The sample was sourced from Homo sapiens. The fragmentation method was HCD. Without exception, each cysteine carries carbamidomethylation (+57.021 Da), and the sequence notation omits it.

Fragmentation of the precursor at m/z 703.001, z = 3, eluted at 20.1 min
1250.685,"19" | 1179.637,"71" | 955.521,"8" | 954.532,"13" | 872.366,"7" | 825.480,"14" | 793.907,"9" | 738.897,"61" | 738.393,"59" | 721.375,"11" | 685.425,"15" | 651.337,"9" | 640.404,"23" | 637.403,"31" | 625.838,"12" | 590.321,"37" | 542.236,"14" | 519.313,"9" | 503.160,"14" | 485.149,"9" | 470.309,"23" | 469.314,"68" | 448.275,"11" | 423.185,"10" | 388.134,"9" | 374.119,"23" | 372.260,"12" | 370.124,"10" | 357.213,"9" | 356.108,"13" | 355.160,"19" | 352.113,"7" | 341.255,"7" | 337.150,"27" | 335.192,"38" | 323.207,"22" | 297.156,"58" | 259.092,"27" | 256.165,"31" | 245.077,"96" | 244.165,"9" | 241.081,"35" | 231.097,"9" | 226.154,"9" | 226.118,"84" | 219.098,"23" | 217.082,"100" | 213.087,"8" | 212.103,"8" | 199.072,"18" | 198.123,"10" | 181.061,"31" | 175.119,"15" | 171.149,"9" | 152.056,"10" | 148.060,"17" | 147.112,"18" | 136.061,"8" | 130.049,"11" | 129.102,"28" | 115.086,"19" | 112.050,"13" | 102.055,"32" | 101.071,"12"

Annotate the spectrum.
101.071 (imm(Q)), 102.055 (imm(E)), 129.102 (y1-18), 147.112 (y1), 198.123 (PQ-28 internal), 217.082 (a2), 226.118 (PQ internal), 226.154 (PK internal), 231.097 (EE-28 internal), 241.081 (EE-18 internal), 245.077 (b2), 259.092 (EE internal), 297.156 (PQA internal), 323.207 (PPK internal), 337.150 (EPQ-18 internal), 355.160 (EPQ internal), 356.108 (b3-18), 370.124 (EEE-18 internal), 372.260 (y3), 374.119 (b3), 388.134 (EEE internal), 469.314 (y4), 485.149 (b4-18), 503.160 (b4), 590.321 (y11^2+), 625.838 (y12^2+), 637.403 (y6), 738.393 (y14^2+), 738.897 (y14^2+ 13C), 793.907 (y15-18^2+), 825.480 (y8), 954.532 (y9), 1179.637 (y11), 1250.685 (y12)

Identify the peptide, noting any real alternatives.
DEEEEPQAPQESTPAPPKK 0.99

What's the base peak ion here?
The identity of the m/z 217.082 peak is a2: the first 2 residues (DE), charge 1+, minus CO.

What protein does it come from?
ATP-dependent RNA helicase DDX39A (DDX39A, O00148), residues 14 to 32.